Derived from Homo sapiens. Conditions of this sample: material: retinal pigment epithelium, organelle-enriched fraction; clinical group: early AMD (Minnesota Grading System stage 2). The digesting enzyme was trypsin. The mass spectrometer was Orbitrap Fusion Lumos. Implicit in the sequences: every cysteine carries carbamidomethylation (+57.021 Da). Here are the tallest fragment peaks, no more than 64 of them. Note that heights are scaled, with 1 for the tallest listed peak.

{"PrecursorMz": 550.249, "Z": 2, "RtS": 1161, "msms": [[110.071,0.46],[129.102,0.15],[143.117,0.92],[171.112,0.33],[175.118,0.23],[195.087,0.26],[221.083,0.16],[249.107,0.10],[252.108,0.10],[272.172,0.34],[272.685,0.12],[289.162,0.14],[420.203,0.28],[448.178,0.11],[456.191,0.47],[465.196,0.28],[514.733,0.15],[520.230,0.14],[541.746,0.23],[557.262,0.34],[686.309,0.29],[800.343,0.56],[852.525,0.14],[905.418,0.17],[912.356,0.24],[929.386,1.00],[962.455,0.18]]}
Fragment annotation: y1 = 175.118; y2 = 289.162; y3 = 420.203; y4 = 557.262; y5 = 686.309; y6 = 800.343; y7 = 929.386; y7²⁺ = 465.196; y8²⁺ = 514.733; b2 = 171.112; y7-NH3 = 912.356; y7-H2O²⁺ = 456.191; a2 = 143.117; precursor-NH3²⁺ = 541.746; H immonium = 110.071
Peptide: AVENEHMNR
Match confidence: almost certain
Not ruled out: none found
Mods: none
Calculated mass: 1098.4876 Da
Explained intensity: 75%
Bond coverage: 8 of 8
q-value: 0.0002
Protein: Vesicle transport through interaction with t-SNAREs homolog 1B (VTI1B, Q9UEU0)
Precursor neutral mass: 1098.483 Da